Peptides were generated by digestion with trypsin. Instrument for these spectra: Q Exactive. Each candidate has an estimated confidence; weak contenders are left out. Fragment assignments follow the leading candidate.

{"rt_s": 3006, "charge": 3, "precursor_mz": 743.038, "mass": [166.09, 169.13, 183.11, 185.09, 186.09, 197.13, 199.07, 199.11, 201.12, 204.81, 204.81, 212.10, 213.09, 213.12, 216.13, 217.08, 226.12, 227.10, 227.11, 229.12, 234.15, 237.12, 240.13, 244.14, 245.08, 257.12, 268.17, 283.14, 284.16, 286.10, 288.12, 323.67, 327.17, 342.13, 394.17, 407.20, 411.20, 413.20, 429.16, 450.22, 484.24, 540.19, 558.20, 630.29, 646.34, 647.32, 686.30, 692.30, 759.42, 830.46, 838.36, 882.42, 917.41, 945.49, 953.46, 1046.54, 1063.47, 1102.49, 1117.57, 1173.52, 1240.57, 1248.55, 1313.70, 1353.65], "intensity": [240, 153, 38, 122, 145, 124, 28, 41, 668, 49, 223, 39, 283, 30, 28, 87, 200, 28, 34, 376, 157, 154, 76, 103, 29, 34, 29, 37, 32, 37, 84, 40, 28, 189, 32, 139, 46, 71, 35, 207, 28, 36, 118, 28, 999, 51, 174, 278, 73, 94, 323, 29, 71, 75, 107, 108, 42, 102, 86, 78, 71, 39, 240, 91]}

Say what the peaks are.
169.13 → internal PV-CO
185.09 → internal PD-CO
197.13 → internal PV
199.07 → internal ES-H2O
199.11 → internal EP-CO
201.12 → a(2)
213.09 → internal PD
216.13 → y(2)-H2O
217.08 → internal ES
227.10 → internal EP
229.12 → b(2)
234.15 → y(2)
245.08 → internal DE
268.17 → internal PVA
284.16 → internal PVS
288.12 → internal ATD
323.67 → y(6)^2
342.13 → internal EPD
413.20 → internal PVSE
429.16 → internal PDES
450.22 → y(4)
484.24 → internal PVATD
558.20 → internal PDESE
646.34 → y(6)
686.30 → internal PDESEK
759.42 → y(7)
830.46 → y(8)
945.49 → y(9)
1046.54 → y(10)
1117.57 → y(11)
1313.70 → y(13)

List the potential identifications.
VEPDESEKPVATDALPVSESK (confident)

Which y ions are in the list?
y2, y4, y6, y7, y8, y9, y10, y11 and y13.

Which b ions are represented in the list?
b2.